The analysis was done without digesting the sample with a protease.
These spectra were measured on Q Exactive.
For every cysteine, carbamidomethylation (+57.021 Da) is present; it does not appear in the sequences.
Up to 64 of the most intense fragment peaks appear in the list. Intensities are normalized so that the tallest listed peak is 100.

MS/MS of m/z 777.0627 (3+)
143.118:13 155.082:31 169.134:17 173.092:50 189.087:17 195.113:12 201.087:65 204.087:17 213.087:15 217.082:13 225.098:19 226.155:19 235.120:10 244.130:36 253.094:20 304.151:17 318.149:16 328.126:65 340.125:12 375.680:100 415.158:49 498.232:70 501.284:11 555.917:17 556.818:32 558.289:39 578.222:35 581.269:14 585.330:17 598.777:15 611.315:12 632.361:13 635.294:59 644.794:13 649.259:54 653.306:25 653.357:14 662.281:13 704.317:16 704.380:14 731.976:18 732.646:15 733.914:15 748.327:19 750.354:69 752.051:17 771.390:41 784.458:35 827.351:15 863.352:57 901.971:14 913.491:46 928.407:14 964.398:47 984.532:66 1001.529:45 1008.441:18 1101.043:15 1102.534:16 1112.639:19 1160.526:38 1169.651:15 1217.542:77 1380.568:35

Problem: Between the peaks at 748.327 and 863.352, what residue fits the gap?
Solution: Observed 115.025, residue mass 115.027, matched to aspartate (D).

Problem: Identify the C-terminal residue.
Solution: Glycine, G.

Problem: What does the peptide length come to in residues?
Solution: 22 residues long.

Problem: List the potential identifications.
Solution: KDEGKLLEAKGPVTDVAYSHDG [very strong, 99%]

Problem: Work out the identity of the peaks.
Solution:
  155.082 internal-GP
  173.092 internal-EA-CO
  189.087 internal-TD-CO
  201.087 internal-EA
  217.082 internal-TD
  225.098 internal-SH
  244.130 b2
  253.094 internal-HD
  328.126 y3
  340.125 internal-SHD
  415.158 y4
  556.818 b10²⁺
  558.289 b5
  578.222 y5
  585.330 b11²⁺
  649.259 y6
  653.357 b6-H2O
  733.914 b14²⁺
  748.327 y7
  771.390 precursor-NH3³⁺
  784.458 b7
  863.352 y8
  913.491 b8
  964.398 y9
  984.532 b9
  1001.529 b19²⁺
  1101.043 y21²⁺
  1112.639 b10
  1160.526 y11
  1169.651 b11
  1217.542 y12

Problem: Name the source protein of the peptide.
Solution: WD repeat-containing protein 1 (Wdr1, O88342, Mus musculus), residues 480 to 501.

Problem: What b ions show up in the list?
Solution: b2, b5, b7, b8, b9, b10, b11, b14 and b19.

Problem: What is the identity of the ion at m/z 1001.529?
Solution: m/z 1001.529 represents b19²⁺, namely the first 19 residues (KDEGKLLEAKGPVTDVAYS), charge 2+.